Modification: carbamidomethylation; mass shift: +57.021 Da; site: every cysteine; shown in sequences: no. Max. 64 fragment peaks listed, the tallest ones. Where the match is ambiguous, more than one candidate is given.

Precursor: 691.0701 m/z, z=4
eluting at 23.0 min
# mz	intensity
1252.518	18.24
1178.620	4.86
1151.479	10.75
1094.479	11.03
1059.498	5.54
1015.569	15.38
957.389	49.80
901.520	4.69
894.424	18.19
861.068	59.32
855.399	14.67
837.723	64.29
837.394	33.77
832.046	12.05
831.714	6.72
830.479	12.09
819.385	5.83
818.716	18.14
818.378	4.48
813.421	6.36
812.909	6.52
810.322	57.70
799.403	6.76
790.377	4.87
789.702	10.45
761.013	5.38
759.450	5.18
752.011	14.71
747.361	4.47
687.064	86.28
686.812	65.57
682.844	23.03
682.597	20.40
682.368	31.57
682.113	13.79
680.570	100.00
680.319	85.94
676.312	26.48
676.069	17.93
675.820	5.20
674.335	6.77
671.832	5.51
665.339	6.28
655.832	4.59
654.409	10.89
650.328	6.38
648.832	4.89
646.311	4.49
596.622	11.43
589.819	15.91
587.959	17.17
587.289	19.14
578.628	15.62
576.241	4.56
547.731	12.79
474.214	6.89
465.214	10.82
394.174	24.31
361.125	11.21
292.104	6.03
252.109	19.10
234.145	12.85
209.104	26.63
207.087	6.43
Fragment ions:
y2+	234.145
b2+	252.109
y3+	394.174
y4+	465.214
y9++	547.731
y10++	576.241
b12-NH3++	682.844
prec-NH3++++	686.812
prec-NH3++++ isotope	687.064
y7+	810.322
y21+++	818.378
y22+++	837.394
y22+++ isotope	837.723
y23+++	861.068
b16-NH3++	894.424
y8+	957.389
y10+	1151.479
y11+	1252.518
Hits:
  [Carbamyl]-HAGSLINHRQSHQTGHFGCQACSK, 90%
Modified residues: carbamylation on the N-terminus | Chemical formula: C112H173N43O36S2 | Calculated mass: 2760.2470 Da | Cleavages seen: 11 of 23 | Species: Homo sapiens | Neutral mass: 2760.251 Da | Order taken from the database: S4-Q13, G18-Q20, S23-K24

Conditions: The sample was prepared from Homo sapiens. Protein cleavage by trypsin. Precursors were fragmented using HCD.